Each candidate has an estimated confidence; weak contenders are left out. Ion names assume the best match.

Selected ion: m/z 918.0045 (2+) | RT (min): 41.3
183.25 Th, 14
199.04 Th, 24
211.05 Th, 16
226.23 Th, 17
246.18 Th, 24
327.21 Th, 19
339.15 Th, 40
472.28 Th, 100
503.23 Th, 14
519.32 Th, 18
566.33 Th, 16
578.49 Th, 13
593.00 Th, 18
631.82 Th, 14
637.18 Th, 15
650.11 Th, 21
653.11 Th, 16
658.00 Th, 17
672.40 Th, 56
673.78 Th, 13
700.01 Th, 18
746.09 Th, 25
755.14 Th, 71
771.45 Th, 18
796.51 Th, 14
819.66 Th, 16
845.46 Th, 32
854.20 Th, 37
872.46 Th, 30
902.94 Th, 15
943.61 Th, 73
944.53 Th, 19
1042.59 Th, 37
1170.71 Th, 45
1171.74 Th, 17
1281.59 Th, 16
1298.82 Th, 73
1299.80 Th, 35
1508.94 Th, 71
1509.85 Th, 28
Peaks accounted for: 246.18 = y2, 472.28 = y4, 672.40 = y6, 771.45 = y7, 872.46 = y8, 943.61 = y9, 1042.59 = y10, 1170.71 = y11, 1298.82 = y12, 650.11 = y12^2+, 1508.94 = y14, 755.14 = y14^2+, 854.20 = y16^2+, 226.23 = b3, 327.21 = b4, 746.09 = y14-H2O^2+, 796.51 = y15-H2O^2+, 519.32 = b6-H2O, 944.53 = y9 iso1, 1171.74 = y11 iso1, 1299.80 = y12 iso1, 1509.85 = y14 iso1
Plausible peptides: {"GAPTPIQQVATVSIPEAR": 0.99}
Mods: none | Monoisotopic mass: 1833.9949 Da | Matched intensity: 72% | Bonds covered: 12 of 17 | Observed mass: 1833.994 Da | Specificity: one end was not made by the enzyme

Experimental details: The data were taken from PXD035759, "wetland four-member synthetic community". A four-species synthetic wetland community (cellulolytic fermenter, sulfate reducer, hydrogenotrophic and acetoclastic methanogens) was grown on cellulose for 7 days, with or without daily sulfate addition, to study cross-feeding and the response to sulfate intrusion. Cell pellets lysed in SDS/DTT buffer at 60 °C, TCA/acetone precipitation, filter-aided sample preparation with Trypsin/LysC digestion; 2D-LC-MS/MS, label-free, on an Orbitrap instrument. The sample: organism: Ruminiclostridium cellulolyticum + Desulfovibrio vulgaris + Methanospirillum hungatei + Methanosaeta concilii; strain: H10 + Hildenborough + JF-1 + GP6; material: cells (quad-culture cell pellet); medium: modified VM medium with 10 g/L cellulose. The peptides result from digestion with trypsin. MS2 spectra: HCD, acquired on LTQ Orbitrap Elite. Low-resolution MS/MS; allow 0.5 m/z on fragment masses.